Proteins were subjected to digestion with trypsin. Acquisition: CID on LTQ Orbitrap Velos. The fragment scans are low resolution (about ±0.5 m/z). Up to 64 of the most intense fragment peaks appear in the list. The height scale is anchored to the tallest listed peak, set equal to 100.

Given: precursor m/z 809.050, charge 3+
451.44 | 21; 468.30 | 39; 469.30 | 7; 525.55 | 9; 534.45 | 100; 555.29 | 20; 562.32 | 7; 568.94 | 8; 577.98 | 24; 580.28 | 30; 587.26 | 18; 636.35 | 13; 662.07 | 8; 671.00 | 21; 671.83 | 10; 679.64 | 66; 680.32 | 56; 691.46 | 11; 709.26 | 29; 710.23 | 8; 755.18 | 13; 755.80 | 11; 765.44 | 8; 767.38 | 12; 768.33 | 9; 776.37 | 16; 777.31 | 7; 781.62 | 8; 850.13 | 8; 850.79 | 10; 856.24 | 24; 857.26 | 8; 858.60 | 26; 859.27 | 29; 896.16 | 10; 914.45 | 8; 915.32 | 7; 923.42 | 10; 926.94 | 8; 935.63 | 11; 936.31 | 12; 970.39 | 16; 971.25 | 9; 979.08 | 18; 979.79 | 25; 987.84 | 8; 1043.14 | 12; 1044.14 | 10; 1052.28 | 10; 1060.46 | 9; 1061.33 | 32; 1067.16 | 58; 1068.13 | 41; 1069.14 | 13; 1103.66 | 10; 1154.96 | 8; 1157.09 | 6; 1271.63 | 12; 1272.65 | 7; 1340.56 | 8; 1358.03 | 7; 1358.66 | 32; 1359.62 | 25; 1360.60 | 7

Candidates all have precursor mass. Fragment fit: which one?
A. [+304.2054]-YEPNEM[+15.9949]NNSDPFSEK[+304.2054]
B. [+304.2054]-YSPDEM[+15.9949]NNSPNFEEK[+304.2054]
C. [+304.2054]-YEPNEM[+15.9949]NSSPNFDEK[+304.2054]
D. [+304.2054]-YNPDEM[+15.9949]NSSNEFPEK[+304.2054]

The peptide is [+304.2054]-YSPDEM[+15.9949]NNSPNFEEK[+304.2054] (B). The b and y ions that match come to 6 for A, 21 for B, 6 for C and 12 for D.

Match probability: 0.99
Identified fragments: 451.44: y1 | 468.30: b1 | 469.30: b1 isotope | 534.45: y6^2+ | 555.29: b2 | 562.32: y2-18 | 577.98: y7^2+ | 580.28: y2 | 636.35: b8^2+ | 679.64: b9^2+ | 709.26: y3 | 710.23: y3 isotope | 765.44: y10^2+ | 767.38: b4 | 776.37: b11-18^2+ | 856.24: y4 | 857.26: y4 isotope | 859.27: b12^2+ | 914.45: b13-18^2+ | 923.42: b13^2+ | 926.94: y13-18^2+ | 936.31: y13^2+ | 970.39: y5 | 971.25: y5 isotope | 979.08: b14-18^2+ or y14^2+ | 987.84: b14^2+ | 1067.16: y6 | 1068.13: y6 isotope | 1271.63: b8 | 1272.65: b8 isotope | 1340.56: b9-18 | 1358.66: b9 | 1359.62: b9 isotope